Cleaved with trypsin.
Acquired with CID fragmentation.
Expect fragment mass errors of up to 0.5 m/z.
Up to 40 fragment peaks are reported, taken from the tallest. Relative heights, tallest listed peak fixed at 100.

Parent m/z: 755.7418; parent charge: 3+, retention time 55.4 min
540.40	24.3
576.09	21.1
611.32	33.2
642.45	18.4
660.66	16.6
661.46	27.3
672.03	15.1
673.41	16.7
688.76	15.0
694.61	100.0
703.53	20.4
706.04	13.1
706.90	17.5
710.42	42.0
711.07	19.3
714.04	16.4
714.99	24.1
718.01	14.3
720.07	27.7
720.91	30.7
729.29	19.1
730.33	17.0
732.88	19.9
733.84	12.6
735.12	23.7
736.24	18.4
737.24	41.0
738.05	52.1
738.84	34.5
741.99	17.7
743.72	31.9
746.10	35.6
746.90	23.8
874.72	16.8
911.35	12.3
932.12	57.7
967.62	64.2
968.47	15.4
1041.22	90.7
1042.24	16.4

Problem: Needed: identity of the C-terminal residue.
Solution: Arginine, R.

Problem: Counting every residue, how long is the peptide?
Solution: It has 23 residues.

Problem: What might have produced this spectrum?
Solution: ALFADDNVVVAARPPNAGVAAAR, probability 99%

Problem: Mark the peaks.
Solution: y11++ at 540.40, y12++ at 576.09, y13++ at 611.32, y15++ at 710.42, y18++ at 874.72, y19++ at 932.12, y20++ at 967.62, y21++ at 1041.22, y21+++ at 694.61, b13++ at 672.03, y8+ or b7-H2O+ at 729.29

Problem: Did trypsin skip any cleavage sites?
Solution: Zero.

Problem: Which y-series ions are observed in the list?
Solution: y11, y12, y13, y15, y18, y19, y20 and y21.

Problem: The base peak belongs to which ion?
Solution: m/z 694.61 is labelled y21+++, which refers to the last 21 residues (FADDNVVVAARPPNAGVAAAR), charge 3+.

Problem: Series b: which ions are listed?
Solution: b13.